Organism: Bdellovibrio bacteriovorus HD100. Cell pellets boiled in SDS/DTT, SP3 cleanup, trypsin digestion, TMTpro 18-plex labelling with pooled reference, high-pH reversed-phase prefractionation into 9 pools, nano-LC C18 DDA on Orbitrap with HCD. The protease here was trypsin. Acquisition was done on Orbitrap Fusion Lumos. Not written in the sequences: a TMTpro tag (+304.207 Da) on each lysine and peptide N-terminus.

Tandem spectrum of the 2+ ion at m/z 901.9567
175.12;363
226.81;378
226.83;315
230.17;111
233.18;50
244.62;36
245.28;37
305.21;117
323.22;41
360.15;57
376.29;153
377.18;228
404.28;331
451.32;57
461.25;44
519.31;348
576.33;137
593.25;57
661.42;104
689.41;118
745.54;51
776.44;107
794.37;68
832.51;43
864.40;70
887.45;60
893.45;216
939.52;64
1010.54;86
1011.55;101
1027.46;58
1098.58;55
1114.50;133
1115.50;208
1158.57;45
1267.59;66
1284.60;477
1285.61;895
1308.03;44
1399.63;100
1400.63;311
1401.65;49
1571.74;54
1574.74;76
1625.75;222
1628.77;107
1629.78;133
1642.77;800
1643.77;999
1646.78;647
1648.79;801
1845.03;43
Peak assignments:
175.12 → y1+
377.18 → y3+
593.25 → y5+
864.40 → y8+
1027.46 → y9+
1114.50 → y10+
1284.60 → y12+
1399.63 → y13+
404.28 → b1+
519.31 → b2+
576.33 → b3+
689.41 → b4+
776.44 → b5+
1010.54 → b7+
360.15 → y3-NH3+
376.29 → a1+
661.42 → a4+
893.45 → p-NH3++
305.21 → intact tag
1011.55 → b7+ iso1
Likeliest peptide: VDGISYASLSESDR
Probability: 99%
Modifications: only the fixed ones; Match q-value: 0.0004; Protein: Uncharacterized protein (Bd0962, Q6MP98); Residues: 109-122; Measured neutral mass: 1801.899 Da; Order not fixed by the main ion series: S8-L9, S10-E11, S12-D13